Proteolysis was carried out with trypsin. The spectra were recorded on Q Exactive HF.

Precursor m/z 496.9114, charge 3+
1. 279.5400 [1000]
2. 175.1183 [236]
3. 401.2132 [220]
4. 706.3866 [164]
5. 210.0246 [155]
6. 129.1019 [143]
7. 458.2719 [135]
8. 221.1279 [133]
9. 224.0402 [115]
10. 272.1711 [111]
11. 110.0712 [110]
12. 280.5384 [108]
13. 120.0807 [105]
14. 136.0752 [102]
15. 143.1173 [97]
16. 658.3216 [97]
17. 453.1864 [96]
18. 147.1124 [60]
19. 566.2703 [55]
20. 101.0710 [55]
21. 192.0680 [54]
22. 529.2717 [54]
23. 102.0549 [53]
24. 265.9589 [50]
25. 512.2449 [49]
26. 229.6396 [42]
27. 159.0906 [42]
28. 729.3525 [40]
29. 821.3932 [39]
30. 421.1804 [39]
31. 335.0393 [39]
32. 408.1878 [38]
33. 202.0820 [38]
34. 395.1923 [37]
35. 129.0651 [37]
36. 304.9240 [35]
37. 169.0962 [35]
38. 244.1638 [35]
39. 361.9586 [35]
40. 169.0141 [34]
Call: WEHLPPAEQPER
Certainty: near certain
Modifications: none
Calculated monoisotopic mass: 1487.7157 Da
Intensity explained: 25%
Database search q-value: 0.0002
Fragment annotation: y1 at 175.1183, y3 at 401.2132, imm. H at 110.0712, b3 at 453.1864, b4 at 566.2703, imm. Q at 101.0710, y4 at 529.2717, imm. E at 102.0549, y4-NH3 at 512.2449, imm. W at 159.0906, y6 at 729.3525, internal PPAE at 395.1923